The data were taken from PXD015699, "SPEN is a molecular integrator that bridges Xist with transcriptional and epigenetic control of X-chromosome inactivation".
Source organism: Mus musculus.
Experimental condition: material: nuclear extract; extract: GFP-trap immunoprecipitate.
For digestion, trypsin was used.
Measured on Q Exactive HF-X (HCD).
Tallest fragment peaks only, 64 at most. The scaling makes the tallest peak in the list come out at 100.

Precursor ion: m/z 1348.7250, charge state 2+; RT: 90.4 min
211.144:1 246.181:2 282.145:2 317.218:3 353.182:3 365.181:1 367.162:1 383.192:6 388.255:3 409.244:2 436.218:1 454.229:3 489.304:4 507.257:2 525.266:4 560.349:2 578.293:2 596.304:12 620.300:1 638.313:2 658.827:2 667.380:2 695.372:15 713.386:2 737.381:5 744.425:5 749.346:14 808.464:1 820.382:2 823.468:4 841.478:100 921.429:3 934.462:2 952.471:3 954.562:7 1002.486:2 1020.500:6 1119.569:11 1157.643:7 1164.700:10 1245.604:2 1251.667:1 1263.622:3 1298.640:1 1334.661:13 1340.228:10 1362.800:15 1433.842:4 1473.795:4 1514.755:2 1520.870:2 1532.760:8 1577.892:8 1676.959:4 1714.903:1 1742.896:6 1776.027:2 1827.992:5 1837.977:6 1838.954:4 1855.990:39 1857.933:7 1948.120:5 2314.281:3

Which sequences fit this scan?
PPSTPGPDATVVGSAPTPLLPPSATAAVK
Estimated probability: 99%

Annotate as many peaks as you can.
mz,ion
211.144,internal-PL
246.181,y(2)
282.145,b(3)
317.218,y(3)
353.182,internal-TPGP
365.181,b(4)-H2O
367.162,internal-PGPD
383.192,b(4)
388.255,y(4)
409.244,internal-PTPL
454.229,internal-PPSAT
489.304,y(5)
525.266,internal-PPSATA
744.425,y(8)
749.346,b(8)
820.382,b(9)
823.468,y(9)-H2O
841.478,y(9)
921.429,b(10)
954.562,y(10)
1002.486,b(11)-H2O
1020.500,b(11)
1119.569,b(12)
1157.643,y(25)++
1164.700,y(12)
1245.604,b(14)-H2O
1251.667,y(27)++
1263.622,b(14)
1334.661,b(15)
1340.228,parent-NH3++
1362.800,y(14)
1433.842,y(15)
1514.755,b(17)-H2O
1520.870,y(16)
1532.760,b(17)
1577.892,y(17)
1676.959,y(18)
1714.903,a(19)
1742.896,b(19)
1776.027,y(19)
1827.992,a(20)
1837.977,b(20)-H2O
1855.990,b(20)
1948.120,y(21)
2314.281,y(25)

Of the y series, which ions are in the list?
y2, y3, y4, y5, y8, y9, y10, y12, y14, y15, y16, y17, y18, y19, y21, y25 and y27.

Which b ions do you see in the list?
b3, b4, b8, b9, b10, b11, b12, b14, b15, b17, b19 and b20.

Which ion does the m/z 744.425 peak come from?
m/z: 744.425 | Ion: y(8) | Description: the last 8 residues (PSATAAVK), charge 1+